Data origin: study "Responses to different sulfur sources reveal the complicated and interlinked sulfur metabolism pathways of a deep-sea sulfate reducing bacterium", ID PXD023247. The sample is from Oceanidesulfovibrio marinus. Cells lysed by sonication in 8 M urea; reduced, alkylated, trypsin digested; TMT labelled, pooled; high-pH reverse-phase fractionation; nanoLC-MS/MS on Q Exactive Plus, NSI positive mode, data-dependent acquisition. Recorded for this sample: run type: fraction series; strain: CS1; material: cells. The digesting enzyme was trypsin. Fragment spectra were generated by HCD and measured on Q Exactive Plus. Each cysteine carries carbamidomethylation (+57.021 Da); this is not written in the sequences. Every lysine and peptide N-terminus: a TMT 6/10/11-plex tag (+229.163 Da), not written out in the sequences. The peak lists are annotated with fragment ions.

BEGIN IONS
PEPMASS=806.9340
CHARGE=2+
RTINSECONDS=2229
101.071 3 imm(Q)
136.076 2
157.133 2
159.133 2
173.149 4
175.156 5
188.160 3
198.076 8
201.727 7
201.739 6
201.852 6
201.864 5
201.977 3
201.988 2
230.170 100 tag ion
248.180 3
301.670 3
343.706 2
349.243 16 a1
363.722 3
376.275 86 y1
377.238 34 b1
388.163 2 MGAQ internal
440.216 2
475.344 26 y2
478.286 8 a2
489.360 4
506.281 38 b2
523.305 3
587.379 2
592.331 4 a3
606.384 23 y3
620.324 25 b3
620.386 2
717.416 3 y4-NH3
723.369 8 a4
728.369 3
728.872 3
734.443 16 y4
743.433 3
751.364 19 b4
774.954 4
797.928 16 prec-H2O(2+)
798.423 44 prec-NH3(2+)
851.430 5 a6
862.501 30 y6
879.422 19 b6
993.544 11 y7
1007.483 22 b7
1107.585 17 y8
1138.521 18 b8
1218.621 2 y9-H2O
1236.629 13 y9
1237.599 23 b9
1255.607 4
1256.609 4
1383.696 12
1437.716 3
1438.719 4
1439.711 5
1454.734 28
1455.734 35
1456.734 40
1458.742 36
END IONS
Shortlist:
* FENMGAQMVK - 99%
Mods: only the fixed ones; Chemical formula: C65[13C]8H119N15[15N]2O19S2; Monoisotopic mass: 1611.8519 Da; Error: +1.0 ppm; Explained intensity: 71%; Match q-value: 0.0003; Source protein: Chaperonin GroEL (groL, A0A6P1ZMB9); Protein positions: 65-74; Taxon: Oceanidesulfovibrio marinus; Precursor neutral mass: 1611.853 Da; Order taken from the database: G5-A6